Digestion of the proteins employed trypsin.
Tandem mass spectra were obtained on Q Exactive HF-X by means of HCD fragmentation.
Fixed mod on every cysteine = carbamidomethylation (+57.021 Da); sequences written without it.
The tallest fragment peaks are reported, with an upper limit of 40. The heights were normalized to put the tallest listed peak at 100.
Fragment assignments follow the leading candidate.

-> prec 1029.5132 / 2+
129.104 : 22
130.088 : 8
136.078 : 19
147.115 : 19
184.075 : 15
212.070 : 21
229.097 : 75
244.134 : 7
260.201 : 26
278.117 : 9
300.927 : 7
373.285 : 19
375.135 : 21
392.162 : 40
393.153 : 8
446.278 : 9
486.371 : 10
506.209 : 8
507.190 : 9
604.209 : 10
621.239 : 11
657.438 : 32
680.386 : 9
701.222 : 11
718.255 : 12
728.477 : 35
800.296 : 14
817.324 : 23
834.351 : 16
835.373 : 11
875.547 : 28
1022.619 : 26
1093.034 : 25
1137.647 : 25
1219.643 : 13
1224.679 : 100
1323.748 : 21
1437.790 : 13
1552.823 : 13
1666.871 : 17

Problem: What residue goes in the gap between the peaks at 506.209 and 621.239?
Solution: Gap of 115.030 observed, consistent with residue mass 115.027 for aspartate (D).

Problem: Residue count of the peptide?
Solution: Peptide length = 18 residues.

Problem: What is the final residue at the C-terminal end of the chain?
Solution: Lysine (K)

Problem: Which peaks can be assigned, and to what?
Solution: 1224.679 y11, 229.097 b2, 392.162 b3, 728.477 y7, 657.438 y6, 875.547 y8, 260.201 y2, 1022.619 y9, 1137.647 y10, 817.324 b7-NH3, 129.104 y1-H2O, 375.135 b3-NH3, 1323.748 y12, 212.070 b2-NH3, 136.078 imm Y, 373.285 y3, 147.115 y1, 1666.871 y15, 834.351 b7, 1437.790 y13, 1552.823 y14, 718.255 b6-NH3, 621.239 b5, 486.371 y4, 604.209 b5-NH3, 278.117 internal NY, 507.190 internal NYND, 130.088 y1-NH3, 506.209 b4

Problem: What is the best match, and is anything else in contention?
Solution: NNYNDNVSDFFAGNLLLK
Confidence: 99%
Alternative assignments: none